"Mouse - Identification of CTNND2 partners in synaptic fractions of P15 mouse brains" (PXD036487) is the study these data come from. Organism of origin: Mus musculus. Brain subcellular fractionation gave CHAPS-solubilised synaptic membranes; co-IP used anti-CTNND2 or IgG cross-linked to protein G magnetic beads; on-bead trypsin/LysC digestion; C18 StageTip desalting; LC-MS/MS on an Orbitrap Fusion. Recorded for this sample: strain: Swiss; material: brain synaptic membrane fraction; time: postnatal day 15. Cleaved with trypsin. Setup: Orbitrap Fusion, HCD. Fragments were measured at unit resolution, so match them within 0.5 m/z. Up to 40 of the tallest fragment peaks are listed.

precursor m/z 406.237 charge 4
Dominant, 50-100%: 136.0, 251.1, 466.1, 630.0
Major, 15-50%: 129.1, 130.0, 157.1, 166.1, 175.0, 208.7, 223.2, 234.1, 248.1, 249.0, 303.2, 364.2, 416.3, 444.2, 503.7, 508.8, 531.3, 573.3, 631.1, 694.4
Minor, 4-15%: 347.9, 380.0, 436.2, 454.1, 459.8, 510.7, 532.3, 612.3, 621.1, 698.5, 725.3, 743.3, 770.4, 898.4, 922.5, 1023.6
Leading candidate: SYLNKHIQKVHVR, probability 99%
Formula: C73H120N24O18
Calculated mass: 1620.9212 Da
Share of listed intensity explained: 39%
Backbone bonds with an ion: 6 of 12
Taxon: Mus musculus
Precursor neutral mass: 1620.919 Da
Residues the ladder does not order: S1-Y2, I7-V12
Assigned peaks: 136.0 immonium Y, 157.1 y1-H2O, 175.0 y1, 223.2 a2, 251.1 b2, 364.2 b3, 508.8 y8++, 573.3 y9++, 630.0 y10++, 725.3 b6-H2O, 743.3 b6